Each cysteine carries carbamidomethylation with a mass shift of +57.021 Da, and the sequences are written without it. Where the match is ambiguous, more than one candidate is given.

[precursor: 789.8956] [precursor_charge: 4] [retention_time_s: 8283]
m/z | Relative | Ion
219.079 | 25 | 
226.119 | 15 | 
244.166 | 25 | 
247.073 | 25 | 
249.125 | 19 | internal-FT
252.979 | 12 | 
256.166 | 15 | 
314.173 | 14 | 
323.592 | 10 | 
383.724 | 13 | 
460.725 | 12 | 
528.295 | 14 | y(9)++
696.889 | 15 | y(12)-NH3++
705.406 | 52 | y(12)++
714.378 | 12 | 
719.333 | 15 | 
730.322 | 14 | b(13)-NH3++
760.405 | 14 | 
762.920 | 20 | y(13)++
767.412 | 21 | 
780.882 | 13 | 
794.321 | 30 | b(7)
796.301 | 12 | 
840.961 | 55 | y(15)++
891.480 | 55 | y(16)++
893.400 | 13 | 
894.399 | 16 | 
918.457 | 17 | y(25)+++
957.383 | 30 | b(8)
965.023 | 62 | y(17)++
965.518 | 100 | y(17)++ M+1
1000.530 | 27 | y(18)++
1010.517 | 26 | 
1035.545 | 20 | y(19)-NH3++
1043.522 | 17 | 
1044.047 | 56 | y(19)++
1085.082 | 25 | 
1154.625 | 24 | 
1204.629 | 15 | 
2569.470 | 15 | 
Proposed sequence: KM[Oxidation]QM[Oxidation]GGEYLSAFTVGDQLLWGAAEPLRR (confidence 90%)
PTMs: oxidation on M2 and oxidation on M4
Elemental formula: C139H218N38O42S2
Share of listed intensity explained: 59%
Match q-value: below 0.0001
Organism: Cupriavidus metallidurans
Neutral mass: 3155.553 Da
Order taken from the database: K1-Q3, M4-E7, V14-G15, Q17-L19, W20-R28

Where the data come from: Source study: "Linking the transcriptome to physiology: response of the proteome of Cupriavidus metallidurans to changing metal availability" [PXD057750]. Taxon: Cupriavidus metallidurans CH34. Conditions of this sample: medium: Tris-buffered mineral salt medium with sodium gluconate. Proteolytic enzyme: trypsin. Instrument used: Orbitrap Exploris 480. Fragmentation used: HCD.